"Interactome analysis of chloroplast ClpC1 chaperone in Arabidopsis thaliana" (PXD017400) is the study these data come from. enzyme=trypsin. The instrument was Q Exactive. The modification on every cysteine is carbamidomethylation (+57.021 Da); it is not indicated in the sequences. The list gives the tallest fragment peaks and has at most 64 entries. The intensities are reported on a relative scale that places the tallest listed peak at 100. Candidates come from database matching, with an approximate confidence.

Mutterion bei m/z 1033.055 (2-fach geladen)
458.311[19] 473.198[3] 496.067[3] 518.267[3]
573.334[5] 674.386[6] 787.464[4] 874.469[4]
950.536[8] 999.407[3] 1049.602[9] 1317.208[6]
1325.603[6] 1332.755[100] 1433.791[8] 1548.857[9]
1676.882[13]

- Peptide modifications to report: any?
  Yes. Present: deamidation on N14.

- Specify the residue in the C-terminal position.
  Arginine (R).

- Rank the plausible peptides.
  LFQENTPSVVYITN[+0.9840]LAVR (99%)

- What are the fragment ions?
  [(458.311, "y4"), (473.198, "QENT internal"), (518.267, "b4"), (573.334, "y5"), (674.386, "y6"), (787.464, "y7"), (950.536, "y8"), (1049.602, "y9"), (1332.755, "y12"), (1433.791, "y13"), (1676.882, "y15")]